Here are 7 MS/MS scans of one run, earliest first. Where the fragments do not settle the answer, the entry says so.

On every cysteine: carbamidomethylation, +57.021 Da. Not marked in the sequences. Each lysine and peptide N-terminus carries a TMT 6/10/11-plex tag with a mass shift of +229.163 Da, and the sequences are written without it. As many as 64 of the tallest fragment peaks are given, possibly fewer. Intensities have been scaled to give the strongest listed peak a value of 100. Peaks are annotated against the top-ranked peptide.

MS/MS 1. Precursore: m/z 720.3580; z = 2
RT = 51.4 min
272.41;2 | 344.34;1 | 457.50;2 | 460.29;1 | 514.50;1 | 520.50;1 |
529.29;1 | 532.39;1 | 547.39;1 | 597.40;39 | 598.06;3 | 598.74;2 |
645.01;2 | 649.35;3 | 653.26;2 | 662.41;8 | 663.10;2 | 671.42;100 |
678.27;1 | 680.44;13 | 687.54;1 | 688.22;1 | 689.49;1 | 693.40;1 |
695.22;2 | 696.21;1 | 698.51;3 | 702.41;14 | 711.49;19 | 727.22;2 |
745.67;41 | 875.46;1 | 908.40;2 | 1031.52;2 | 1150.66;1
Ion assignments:
| m/z | ion |
|---|---|
| 272.41 | y2 |
| 745.67 | y7 |
| 457.50 | b2 |
| 597.40 | b4-H3PO4 |
| 671.42 | parent-H3PO4^2 |
| 711.49 | parent-H2O^2 |
Putative peptide: NLGT(ph)PTSSTPR [99%]

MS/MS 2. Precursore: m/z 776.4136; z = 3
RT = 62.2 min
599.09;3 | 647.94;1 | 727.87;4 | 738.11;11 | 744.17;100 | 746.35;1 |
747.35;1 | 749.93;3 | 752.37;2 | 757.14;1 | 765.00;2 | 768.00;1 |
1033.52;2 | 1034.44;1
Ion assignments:
| m/z | ion |
|---|---|
| 738.11 | y7 |
| 1033.52 | y10 |
| 599.09 | b8-H3PO4^2 |
| 744.17 | parent-H3PO4^3 |
| 1034.44 | y10 M+1 |
Putative peptide: GTKPGS(ph)LDSHAAGQPLPR [35%]; GT(ph)KPGSLDSHAAGQPLPR [25%]; something else [40%]

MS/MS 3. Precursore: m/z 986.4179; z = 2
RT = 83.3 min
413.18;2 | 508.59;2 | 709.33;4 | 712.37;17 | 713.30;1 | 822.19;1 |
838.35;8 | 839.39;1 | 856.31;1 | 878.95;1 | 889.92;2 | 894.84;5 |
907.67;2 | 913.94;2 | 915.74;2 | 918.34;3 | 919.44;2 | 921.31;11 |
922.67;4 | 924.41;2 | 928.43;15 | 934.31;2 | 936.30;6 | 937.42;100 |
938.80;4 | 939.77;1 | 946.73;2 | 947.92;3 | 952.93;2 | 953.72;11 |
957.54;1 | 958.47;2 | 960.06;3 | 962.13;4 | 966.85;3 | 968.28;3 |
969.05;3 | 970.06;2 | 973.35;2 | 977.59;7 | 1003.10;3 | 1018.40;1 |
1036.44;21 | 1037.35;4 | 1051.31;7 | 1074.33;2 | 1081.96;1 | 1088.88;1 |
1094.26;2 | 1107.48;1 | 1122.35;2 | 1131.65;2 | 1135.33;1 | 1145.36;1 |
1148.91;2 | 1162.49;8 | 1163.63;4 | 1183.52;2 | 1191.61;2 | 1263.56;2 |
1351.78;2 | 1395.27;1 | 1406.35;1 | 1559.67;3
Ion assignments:
| m/z | ion |
|---|---|
| 413.18 | y3 |
| 712.37 | y6 |
| 936.30 | y8 |
| 1051.31 | y9 |
| 1263.56 | y11 |
| 709.33 | b4 |
| 921.31 | b6 |
| 1036.44 | b7 |
| 1559.67 | b12 |
| 838.35 | y8-H3PO4 |
| 918.34 | y8-H2O |
| 1162.49 | b9-H3PO4 |
| 937.42 | parent-H3PO4^2 |
| 977.59 | parent-H2O^2 |
| 713.30 | y6 M+1 |
| 839.39 | y8-H3PO4 M+1 |
| 919.44 | y8-H2O M+1 |
| 1037.35 | b7 M+1 |
| 1163.63 | b9-H3PO4 M+1 |
Putative peptide: MFSNPDN(deam)GS(ph)PAMTHR [90%]

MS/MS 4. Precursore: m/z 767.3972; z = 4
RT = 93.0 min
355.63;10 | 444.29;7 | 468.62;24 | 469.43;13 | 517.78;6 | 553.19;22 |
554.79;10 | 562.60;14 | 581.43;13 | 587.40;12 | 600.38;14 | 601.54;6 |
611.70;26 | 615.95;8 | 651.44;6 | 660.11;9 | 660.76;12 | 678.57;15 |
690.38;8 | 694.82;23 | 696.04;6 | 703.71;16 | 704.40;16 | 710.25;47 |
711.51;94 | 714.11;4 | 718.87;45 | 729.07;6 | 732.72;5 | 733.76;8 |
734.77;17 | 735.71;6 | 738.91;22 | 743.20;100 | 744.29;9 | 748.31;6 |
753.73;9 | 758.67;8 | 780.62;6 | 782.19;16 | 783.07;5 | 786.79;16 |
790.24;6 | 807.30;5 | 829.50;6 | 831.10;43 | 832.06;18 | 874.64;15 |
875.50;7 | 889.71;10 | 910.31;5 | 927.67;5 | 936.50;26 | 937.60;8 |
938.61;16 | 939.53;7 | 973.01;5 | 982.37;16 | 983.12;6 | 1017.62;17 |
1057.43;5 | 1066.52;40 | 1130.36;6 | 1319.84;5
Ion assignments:
| m/z | ion |
|---|---|
| 718.87 | y10^2 |
| 831.10 | y13^2 |
| 874.64 | y14^2 |
| 910.31 | y15^2 |
| 938.61 | y16^2 |
| 982.37 | y17^2 |
| 1017.62 | y18^2 |
| 1066.52 | y19^2 |
| 711.51 | y19^3 |
| 786.79 | y21^3 |
| 444.29 | b2 |
| 581.43 | b3 |
| 710.25 | b4 |
| 355.63 | b4^2 |
| 936.50 | b6 |
| 468.62 | b6^2 |
| 1319.84 | b11 |
| 703.71 | b12^2 |
| 733.76 | y12-H3PO4^2 |
| 889.71 | y16-H3PO4^2 |
| 973.01 | y17-H2O^2 |
| 694.82 | b12-H2O^2 |
| 553.19 | a3 or b8^2 |
| 562.60 | y8-H3PO4^2 or y7^2 |
| 782.19 | y13-H3PO4^2 or y12^2 |
| 743.20 | parent-H3PO4^4 |
| 937.60 | b6 M+1 |
Putative peptide: VN(deam)HEPEPASGASPGATIPKSPS(ph)QLR [70%]; something else [30%]

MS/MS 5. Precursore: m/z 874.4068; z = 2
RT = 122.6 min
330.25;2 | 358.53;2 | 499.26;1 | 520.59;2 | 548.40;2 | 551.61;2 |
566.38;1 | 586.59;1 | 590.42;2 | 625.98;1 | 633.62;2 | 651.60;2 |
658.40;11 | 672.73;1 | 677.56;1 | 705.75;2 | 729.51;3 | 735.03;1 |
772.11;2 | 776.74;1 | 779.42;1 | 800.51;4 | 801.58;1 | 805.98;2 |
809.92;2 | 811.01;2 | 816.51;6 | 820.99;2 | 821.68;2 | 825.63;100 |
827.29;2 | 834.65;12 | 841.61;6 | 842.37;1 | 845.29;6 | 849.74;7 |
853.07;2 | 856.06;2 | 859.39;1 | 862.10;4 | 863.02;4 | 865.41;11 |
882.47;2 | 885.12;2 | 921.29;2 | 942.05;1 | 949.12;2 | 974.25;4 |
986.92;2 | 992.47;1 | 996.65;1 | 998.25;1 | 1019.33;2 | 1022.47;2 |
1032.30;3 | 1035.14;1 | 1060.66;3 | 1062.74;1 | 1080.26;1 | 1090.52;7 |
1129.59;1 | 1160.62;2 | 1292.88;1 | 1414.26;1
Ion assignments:
| m/z | ion |
|---|---|
| 658.40 | y6 |
| 729.51 | y7 |
| 800.51 | y8 |
| 1060.66 | y10 |
| 1090.52 | b7 |
| 1129.59 | y11-H3PO4 |
| 590.42 | b3-H3PO4 |
| 1160.62 | b9-H3PO4 |
| 825.63 | parent-H3PO4^2 |
| 865.41 | parent-H2O^2 |
| 801.58 | y8 M+1 |
Putative peptide: QYS(ph)MEAAPAAPFR [99%]

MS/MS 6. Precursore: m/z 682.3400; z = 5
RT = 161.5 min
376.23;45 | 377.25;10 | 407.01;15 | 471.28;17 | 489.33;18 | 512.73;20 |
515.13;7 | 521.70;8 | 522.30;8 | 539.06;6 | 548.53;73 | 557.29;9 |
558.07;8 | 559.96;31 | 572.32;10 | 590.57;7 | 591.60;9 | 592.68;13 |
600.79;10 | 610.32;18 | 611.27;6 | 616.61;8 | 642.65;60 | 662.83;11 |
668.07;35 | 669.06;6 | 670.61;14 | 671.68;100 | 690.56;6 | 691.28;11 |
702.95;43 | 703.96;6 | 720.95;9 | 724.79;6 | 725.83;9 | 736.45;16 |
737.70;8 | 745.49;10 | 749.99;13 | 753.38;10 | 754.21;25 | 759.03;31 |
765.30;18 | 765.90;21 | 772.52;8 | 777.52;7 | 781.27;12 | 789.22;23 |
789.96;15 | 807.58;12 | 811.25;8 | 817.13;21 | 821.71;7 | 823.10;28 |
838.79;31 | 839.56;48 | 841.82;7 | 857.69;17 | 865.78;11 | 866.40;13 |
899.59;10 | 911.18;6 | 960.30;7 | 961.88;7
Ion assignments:
| m/z | ion |
|---|---|
| 376.23 | y1 |
| 489.33 | y2 |
| 590.57 | y3 |
| 838.79 | y13^2 |
| 702.95 | y18^3 |
| 610.32 | b4 |
| 572.32 | y3-H2O |
| 471.28 | y2-H2O or b7^2 |
| 865.78 | b16^2 or y23^3 |
| 662.83 | parent-H3PO4^5 |
| 377.25 | y1 M+1 |
| 611.27 | b4 M+1 |
Putative peptide: SPPVAMETASTGMAAVPDALDHS(ph)PSSTLK selected as M+1 [40%]; SPPVAMETASTGMAAVPDALDHSPSS(ph)TLK selected as M+1 [25%]; SPPVAMETASTGMAAVPDALDHSPS(ph)STLK selected as M+1 [20%]; SPPVAMETASTGMAAVPDALDHSPSST(ph)LK selected as M+1 [10%]

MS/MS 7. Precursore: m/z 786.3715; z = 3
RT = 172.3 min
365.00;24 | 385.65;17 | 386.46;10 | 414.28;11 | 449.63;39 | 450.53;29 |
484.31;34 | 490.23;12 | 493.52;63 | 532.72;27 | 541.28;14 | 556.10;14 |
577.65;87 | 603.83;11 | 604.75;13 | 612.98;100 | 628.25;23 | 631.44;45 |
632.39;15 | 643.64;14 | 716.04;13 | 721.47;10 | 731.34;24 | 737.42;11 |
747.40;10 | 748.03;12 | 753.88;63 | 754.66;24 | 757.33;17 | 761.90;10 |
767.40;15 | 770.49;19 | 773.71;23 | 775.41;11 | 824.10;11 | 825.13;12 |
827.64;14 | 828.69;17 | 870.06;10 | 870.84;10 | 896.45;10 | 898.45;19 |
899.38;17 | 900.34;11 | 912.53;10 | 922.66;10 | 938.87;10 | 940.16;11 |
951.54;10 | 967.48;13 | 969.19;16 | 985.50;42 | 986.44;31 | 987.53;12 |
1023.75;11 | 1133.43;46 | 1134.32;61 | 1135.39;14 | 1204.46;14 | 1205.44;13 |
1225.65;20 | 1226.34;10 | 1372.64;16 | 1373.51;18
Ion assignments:
| m/z | ion |
|---|---|
| 484.31 | y5 |
| 541.28 | y6 |
| 628.25 | y7 |
| 1133.43 | y12 |
| 1204.46 | y13 |
| 1372.64 | y15 |
| 631.44 | b5 |
| 827.64 | b7 |
| 898.45 | b8 |
| 985.50 | b9 |
| 493.52 | b9^2 |
| 612.98 | b12^2 |
| 967.48 | b9-H2O |
| 753.88 | parent-H3PO4^3 |
| 632.39 | b5 M+1 |
| 986.44 | b9 M+1 |
| 1205.44 | y13 M+1 |
Putative peptide: ASTAAPVASPAAPS(ph)PGSSGGGGFF [60%]; ASTAAPVASPAAPSPGS(ph)SGGGGFF [20%]; ASTAAPVASPAAPSPGSS(ph)GGGGFF [5%]

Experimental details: The sample comes from Mus musculus. The sample: material: striatum; treatment: L-DOPA; extract: phosphopeptide enrichment (Fe-NTA). Enzymatic digestion was performed using trypsin. Measured on Orbitrap Fusion (CID). Expect fragment mass errors of up to 0.5 m/z.